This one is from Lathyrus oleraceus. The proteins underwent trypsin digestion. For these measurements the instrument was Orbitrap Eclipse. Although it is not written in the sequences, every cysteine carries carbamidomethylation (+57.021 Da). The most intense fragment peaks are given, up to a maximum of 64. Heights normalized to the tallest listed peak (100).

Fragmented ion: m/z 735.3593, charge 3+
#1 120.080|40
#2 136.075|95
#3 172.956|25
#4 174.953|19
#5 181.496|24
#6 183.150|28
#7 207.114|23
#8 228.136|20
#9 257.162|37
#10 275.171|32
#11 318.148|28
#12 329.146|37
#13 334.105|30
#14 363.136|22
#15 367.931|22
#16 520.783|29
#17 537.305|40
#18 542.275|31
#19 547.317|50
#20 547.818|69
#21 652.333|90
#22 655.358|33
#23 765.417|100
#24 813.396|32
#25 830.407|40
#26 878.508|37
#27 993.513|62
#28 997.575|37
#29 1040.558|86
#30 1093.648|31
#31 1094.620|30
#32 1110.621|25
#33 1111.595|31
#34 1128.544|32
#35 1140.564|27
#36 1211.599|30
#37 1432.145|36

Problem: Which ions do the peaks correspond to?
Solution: immonium Y at 136.08, int NI at 228.14, y2-H2O at 257.16, y2 at 275.17, int IM(ox)G at 318.15, b3 at 329.15, int AM(ox)D at 334.11, y4 at 537.31, y5 at 652.33, y6 at 765.42, b8 at 830.41, y7 at 878.51, y9 at 1140.56, y10 at 1211.60

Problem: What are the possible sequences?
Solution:
* VDNIM(ox)GIAYAM(ox)DLLDYVQK | secure, 99%

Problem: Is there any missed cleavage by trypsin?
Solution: No site was missed.

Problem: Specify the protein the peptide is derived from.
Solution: DUF21 domain-containing protein (KIW84_020221, A0A9D4Y6S5, Pisum sativum), residues 410 to 428.

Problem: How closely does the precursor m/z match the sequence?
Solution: Theory gives m/z 735.3586; the error is then +0.9 ppm.